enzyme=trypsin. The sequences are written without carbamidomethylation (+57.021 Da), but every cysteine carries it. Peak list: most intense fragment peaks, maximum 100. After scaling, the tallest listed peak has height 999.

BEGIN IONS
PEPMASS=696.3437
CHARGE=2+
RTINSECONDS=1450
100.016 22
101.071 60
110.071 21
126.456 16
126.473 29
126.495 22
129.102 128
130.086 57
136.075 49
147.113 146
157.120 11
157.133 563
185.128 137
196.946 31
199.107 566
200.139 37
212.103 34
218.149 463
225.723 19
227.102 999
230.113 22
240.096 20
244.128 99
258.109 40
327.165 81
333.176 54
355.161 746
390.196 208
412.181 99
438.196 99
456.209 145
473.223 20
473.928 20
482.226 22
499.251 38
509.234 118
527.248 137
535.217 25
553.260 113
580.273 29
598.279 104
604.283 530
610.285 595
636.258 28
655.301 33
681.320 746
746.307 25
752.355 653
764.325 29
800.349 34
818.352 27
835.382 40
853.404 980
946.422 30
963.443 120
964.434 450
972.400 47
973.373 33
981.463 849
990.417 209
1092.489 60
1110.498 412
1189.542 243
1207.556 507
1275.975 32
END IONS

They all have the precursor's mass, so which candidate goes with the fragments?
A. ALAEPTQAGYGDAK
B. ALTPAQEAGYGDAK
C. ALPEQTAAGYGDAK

(C)
Series b and y, matched ions: 10 for A, 10 for B and 14 for C.

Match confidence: 0.99
Matched peaks:
  101.071 imm Q
  129.102 y1-H2O
  130.086 y1-NH3
  136.075 imm Y
  147.113 y1
  157.133 a2
  185.128 b2
  199.107 int(PE-CO)
  200.139 y2-H2O
  212.103 int(QT-H2O)
  218.149 y2
  227.102 int(PE)
  230.113 int(QT)
  240.096 int(EQ-H2O)
  244.128 int(TAA)
  258.109 int(EQ)
  333.176 y3
  355.161 int(PEQ)
  390.196 y4
  456.209 int(PEQT)
  482.226 y10-H2O^2+
  527.248 int(PEQTA)
  553.260 y5
  598.279 int(PEQTAA)
  604.283 y12^2+
  610.285 y6
  681.320 y7
  752.355 y8
  853.404 y9
  963.443 y10-H2O
  964.434 y10-NH3
  981.463 y10
  1092.489 y11-H2O
  1110.498 y11
  1189.542 y12-H2O
  1207.556 y12